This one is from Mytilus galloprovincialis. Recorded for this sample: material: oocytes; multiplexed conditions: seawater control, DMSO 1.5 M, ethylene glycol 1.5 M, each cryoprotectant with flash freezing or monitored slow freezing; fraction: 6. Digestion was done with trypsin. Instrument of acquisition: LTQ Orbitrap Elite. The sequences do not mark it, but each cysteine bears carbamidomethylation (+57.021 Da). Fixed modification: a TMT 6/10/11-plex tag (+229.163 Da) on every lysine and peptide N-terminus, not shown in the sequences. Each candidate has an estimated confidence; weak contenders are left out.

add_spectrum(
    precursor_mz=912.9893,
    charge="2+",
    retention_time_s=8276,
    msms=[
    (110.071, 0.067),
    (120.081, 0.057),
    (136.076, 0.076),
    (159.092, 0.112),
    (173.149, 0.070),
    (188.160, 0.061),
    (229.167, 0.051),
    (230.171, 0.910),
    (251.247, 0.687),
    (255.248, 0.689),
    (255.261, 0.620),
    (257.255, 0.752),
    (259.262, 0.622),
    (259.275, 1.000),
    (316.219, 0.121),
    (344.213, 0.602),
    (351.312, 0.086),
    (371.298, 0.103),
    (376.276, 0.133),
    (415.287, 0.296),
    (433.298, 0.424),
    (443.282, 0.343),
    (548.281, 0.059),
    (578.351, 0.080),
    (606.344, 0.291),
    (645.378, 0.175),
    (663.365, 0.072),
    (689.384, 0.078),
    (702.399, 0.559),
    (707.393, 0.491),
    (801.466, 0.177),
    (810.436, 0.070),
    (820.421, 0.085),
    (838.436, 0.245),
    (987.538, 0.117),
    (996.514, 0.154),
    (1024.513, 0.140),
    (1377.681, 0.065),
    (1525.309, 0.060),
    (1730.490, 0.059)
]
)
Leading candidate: NVYTMWVGPDGK [99%]
PTMs: only the fixed ones
Chemical formula: C78[13C]8H131N17[15N]2O22S
Calculated mass: 1823.9646 Da
Precursor mass error: -0.3 ppm
Backbone bonds with an ion: 10 of 11
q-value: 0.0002
Precursor neutral mass: 1823.964 Da
Stretches of unproven order: P9-D10
Annotation:
230.171 → tag ion
344.213 → b1+
702.399 → y5+
707.393 → b4+
433.298 → y2+
443.282 → b2+
415.287 → a2+
606.344 → b3+
838.436 → b5+
801.466 → y6+
645.378 → y4+
996.514 → a6+
1024.513 → b6+
376.276 → y1+
316.219 → a1+
987.538 → y7+
159.092 → immonium W
820.421 → b5-H2O+
578.351 → a3+
689.384 → b4-H2O+
136.076 → immonium Y
810.436 → a5+